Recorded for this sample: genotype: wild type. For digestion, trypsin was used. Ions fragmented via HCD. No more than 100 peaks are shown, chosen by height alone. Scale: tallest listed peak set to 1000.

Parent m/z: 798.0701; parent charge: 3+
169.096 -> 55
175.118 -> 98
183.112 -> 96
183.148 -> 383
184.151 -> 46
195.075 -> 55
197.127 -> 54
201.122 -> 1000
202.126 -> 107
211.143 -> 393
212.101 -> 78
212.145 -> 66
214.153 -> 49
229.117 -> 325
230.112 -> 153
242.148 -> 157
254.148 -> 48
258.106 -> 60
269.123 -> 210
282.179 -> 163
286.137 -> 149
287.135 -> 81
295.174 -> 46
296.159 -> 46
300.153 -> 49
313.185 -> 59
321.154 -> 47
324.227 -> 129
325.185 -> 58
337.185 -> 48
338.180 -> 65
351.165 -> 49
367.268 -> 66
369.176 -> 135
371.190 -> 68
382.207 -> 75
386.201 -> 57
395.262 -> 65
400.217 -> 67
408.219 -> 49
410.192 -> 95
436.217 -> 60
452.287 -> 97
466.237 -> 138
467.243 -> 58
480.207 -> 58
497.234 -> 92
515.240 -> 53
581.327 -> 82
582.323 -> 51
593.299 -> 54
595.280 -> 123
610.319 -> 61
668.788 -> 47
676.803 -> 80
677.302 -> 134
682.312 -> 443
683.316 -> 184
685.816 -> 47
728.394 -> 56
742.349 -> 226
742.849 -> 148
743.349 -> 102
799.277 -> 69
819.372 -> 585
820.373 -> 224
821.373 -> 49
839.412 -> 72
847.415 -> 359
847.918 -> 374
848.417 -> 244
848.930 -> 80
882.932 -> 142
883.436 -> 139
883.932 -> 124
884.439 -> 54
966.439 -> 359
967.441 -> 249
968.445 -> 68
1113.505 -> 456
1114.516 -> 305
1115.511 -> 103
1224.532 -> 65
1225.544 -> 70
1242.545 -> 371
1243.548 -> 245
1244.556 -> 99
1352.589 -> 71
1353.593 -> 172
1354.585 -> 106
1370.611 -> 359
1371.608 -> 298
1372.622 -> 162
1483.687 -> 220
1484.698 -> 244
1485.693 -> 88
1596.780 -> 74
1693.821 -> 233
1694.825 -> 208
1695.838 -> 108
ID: DLGTQLAPIIQEFFHSEQYR
Chance of being right: 99%
Modified residues: none | Formula: C109H162N28O33 | Theoretical neutral mass: 2391.1859 Da | Error: +1.1 ppm | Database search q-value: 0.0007 | Precursor neutral mass: 2391.188 Da
What each peak is:
175.12: y1
338.18: y2
466.24: y3
595.28: y4
682.31: y5
819.37: y6
410.19: y6^2+
966.44: y7
1113.51: y8
1242.55: y9
1370.61: y10
1483.69: y11
742.35: y11^2+
1596.78: y12
1693.82: y13
847.42: y13^2+
882.93: y14^2+
229.12: b2
286.14: b3
515.24: b5
321.15: y2-NH3
1224.53: y9-H2O
1352.59: y10-H2O
1353.59: y10-NH3
676.80: y10-H2O^2+
369.18: b4-H2O
497.23: b5-H2O
610.32: b6-H2O
201.12: a2
169.10: int. AP
183.15: int. PI-CO
211.14: int. PI
212.10: int. TQ-H2O
214.15: int. QL-CO
230.11: int. TQ
242.15: int. QL
258.11: int. QE
269.12: int. GTQ-H2O
282.18: int. LAP
287.14: int. GTQ
313.19: int. QLA
324.23: int. PII
371.19: int. IQE
395.26: int. LAPI
400.22: int. LGTQ
452.29: int. PIIQ
581.33: int. PIIQE
728.39: int. PIIQEF
184.15: int. PI-CO 13C
202.13: a2 13C
212.15: int. PI 13C
467.24: y3 13C
683.32: y5 13C
742.85: y11^2+ 13C
743.35: y11^2+ 13C2
820.37: y6 13C
821.37: y6 13C2
847.92: y13^2+ 13C
848.42: y13^2+ 13C2
883.44: y14^2+ 13C
883.93: y14^2+ 13C2
884.44: y14^2+ 13C3
967.44: y7 13C
968.45: y7 13C2
1114.52: y8 13C
1115.51: y8 13C2
1225.54: y9-H2O 13C
1243.55: y9 13C
1244.56: y9 13C2
1354.59: y10-NH3 13C
1371.61: y10 13C
1372.62: y10 13C2
1484.70: y11 13C
1485.69: y11 13C2
1694.83: y13 13C
1695.84: y13 13C2